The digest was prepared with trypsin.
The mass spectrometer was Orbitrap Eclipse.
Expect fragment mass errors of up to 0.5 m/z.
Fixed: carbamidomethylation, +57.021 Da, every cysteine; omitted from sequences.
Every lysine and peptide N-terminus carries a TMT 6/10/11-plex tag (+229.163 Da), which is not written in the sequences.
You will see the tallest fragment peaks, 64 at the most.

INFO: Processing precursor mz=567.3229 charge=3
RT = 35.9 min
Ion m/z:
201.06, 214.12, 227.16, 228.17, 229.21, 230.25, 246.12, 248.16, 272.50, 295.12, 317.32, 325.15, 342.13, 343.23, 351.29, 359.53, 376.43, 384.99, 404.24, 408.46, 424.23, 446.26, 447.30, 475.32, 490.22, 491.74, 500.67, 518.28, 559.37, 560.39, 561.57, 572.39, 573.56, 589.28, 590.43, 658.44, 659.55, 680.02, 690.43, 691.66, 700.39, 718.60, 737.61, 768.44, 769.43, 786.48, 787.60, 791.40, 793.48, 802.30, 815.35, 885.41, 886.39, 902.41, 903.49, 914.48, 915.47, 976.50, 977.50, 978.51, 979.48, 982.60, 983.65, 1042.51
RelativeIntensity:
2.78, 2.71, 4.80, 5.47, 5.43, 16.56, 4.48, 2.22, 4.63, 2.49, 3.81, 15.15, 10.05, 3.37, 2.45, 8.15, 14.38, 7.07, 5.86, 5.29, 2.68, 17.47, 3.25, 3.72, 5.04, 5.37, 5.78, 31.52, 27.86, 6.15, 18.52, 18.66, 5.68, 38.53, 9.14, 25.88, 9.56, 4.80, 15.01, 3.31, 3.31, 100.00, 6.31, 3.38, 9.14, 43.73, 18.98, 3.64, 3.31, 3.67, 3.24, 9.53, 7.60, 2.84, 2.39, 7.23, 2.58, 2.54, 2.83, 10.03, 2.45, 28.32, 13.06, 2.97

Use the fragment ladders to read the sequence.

Precursor m/z 567.3229 at 3+ works out to 1698.947 Da neutral mass.

y series, read from the C-terminus, beginning at water plus a proton (19.018):
y2 246.12: +227.10 = possibly A + R, or L/I + N, or Q + V (order not shown)
y4 446.26: +200.14 = possibly A + E, or L/I + S, or T + V (order not shown)
y5 559.37: +113.11 = L/I
y6 658.44: +99.07 = V
y7 786.48: +128.04 = Q
y8 885.41: +98.93 = V
y9 982.60: +97.19 = P
Beyond the last y ion, up to the whole peptide (MH+): 717.35 = possibly K(+229.16) + M, after taking off the terminal +229.16 (order not shown)

From a start of one proton (1.007), the b ions read from the N-terminal end:
b1 317.32: +316.31 = S with the terminal +229.16
b2 404.24: +86.92 = S
b3 518.28: +114.04 = N
b4 589.28: +71.00 = A
b6 815.35: +226.07 = possibly E + P, or L/I + L/I (order not shown)
b7 914.48: +99.13 = V
b8 1042.51: +128.03 = Q

From b 589.28, y 982.60 and the neutral mass: 129.08 = E

Reading, N- to C-terminus: SSNAEPVQVL<200.14><227.10> (unresolved stretches are given as masses). Any L could be I.

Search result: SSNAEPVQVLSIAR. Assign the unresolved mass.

200.14 Da is SI, whose residues add up to 200.116.
227.10 Da is AR, whose residues add up to 227.138.
Calculated mass 1698.947 Da; observed 1698.947 Da.

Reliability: very strong
Fragment ions:
ion	m/z
y2-H2O	228.17
y2	246.12
b1	317.32
y3-NH3	342.13
b2	404.24
y4	446.26
y4 13C	447.30
a3	490.22
y9++	491.74
b3	518.28
y5	559.37
y5 13C	560.39
precursor-H2O+++	561.57
b4-NH3	572.39
b4-NH3 13C	573.56
b4	589.28
b4 13C	590.43
y6	658.44
y6 13C	659.55
a5	690.43
b5-H2O	700.39
y7-H2O	768.44
y7-NH3	769.43
y7	786.48
y7 13C	787.60
b6	815.35
y8	885.41
b7	914.48
b7 13C	915.47
y9	982.60
y9 13C	983.65
b8	1042.51